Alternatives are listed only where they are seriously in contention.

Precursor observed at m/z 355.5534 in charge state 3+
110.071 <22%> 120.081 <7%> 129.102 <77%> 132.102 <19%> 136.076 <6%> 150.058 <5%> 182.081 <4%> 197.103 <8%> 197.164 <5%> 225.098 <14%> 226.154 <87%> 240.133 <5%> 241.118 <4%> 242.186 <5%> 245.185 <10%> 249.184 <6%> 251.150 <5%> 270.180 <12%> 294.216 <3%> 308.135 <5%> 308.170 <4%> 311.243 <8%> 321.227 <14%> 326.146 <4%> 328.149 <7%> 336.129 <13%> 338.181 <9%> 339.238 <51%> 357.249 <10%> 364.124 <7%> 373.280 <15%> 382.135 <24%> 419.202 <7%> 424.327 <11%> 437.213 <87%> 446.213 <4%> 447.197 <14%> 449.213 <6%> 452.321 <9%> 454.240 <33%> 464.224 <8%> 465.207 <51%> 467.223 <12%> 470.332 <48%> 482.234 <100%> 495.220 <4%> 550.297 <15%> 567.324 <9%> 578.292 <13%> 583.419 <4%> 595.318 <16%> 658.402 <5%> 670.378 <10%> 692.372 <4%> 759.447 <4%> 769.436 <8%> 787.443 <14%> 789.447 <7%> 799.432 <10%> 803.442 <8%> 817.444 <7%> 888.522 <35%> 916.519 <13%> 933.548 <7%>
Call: KESHLPKLI (high, 99%)
Mods: none | Chemical formula: C49H85N13O13 | Mass error: -0.6 ppm | Explained intensity: 45% | Protein: BRO1 domain-containing protein BROX (BROX, Q5VW32) | Order not shown by the fragments: K1-H4
Fragment matches: y1+ +I at 132.10; y2+ +L at 245.19; y3+ +K at 373.28; y4+ +P at 470.33; y5+ +L at 583.42; b4+ at 482.23; b5+ +L at 595.32; b6+ +P at 692.37; b8+ +KL at 933.55; y4-H2O+ at 452.32; b2-H2O+ at 240.13; b2-NH3+ at 241.12; b3-NH3+ at 328.15; b4-H2O+ at 464.22; b4-NH3+ at 465.21; b5-NH3+ at 578.29; b7-NH3+ at 803.44; b8-NH3+ at 916.52; a4+ at 454.24; a5+ at 567.32; int SHL at 338.18; int LPK at 339.24; int ESHL at 467.22; Imm-H at 110.07

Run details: Sample: Homo sapiens. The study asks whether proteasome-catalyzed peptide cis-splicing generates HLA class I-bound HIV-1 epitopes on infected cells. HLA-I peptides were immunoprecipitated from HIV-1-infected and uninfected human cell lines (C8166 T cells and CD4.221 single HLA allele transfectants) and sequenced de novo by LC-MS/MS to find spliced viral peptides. Conditions of this sample: strain: C8166; material: T cell line cells; treatment: uninfected; extract: HLA class I-bound peptides (W6/32 immunoprecipitation). There was no protease digestion in this experiment. The mass spectrometer was Orbitrap Fusion Lumos.